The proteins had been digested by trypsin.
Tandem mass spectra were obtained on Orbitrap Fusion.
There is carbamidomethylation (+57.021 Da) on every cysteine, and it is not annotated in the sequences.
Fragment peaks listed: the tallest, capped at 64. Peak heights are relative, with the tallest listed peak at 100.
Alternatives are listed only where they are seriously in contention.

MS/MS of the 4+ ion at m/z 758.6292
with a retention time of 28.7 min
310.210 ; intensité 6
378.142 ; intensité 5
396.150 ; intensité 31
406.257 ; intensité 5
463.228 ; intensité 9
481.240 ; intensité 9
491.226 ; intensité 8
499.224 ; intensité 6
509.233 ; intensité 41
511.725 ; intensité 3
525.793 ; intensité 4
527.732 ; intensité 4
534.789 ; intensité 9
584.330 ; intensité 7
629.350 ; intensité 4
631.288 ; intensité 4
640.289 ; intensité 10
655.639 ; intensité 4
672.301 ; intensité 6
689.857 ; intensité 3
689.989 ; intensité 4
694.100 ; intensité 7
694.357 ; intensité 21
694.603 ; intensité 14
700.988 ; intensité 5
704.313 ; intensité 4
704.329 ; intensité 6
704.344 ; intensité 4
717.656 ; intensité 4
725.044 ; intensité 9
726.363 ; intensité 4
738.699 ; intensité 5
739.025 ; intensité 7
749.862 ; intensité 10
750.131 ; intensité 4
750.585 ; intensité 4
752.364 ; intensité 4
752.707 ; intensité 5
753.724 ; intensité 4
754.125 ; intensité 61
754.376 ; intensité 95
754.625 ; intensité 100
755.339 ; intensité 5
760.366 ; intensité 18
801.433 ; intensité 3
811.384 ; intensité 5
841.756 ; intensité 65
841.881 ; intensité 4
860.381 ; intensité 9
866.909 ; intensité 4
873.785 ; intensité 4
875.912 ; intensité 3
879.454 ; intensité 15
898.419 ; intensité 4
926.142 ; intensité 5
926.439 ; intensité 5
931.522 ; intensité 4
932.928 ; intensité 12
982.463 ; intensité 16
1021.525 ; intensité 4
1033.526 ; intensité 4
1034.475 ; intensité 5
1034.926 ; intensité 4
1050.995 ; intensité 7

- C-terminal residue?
  Residue: arginine (R).

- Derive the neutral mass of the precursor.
  3030.488 Da [(m/z − 1.00728) × 4].

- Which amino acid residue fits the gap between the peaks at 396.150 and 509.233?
  The difference is 113.083, which corresponds to leucine or isoleucine (L/I), residue mass 113.084.

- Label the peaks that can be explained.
  754.625: precursor-NH3++++ 13C; 754.376: precursor-NH3++++; 841.756: y23+++; 754.125: precursor-H2O++++; 509.233: b4; 396.150: b3; 982.463: y18++; 879.454: y24+++; 932.928: y17++; 640.289: y12++; 481.240: a4; 860.381: y8; 534.789: b9++; 491.226: b4-H2O; 584.330: b10++; 1050.995: y19++; 672.301: y6; 499.224: y9++; 704.329: y13++; 310.210: internal IPV; 700.988: y19+++; 811.384: y15++; 755.339: y7-H2O; 378.142: b3-H2O; 738.699: y20+++; 527.732: y10++; 726.363: y26++++; 753.724: b20+++; 931.522: b8; 525.793: b9-H2O++; 631.288: y12-H2O++; 866.909: y16-H2O++; 875.912: y16++

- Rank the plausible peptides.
  EEHIPVLIHVNELTQPQGHSTSGSHER
ID confidence: 99%
Close rivals: none close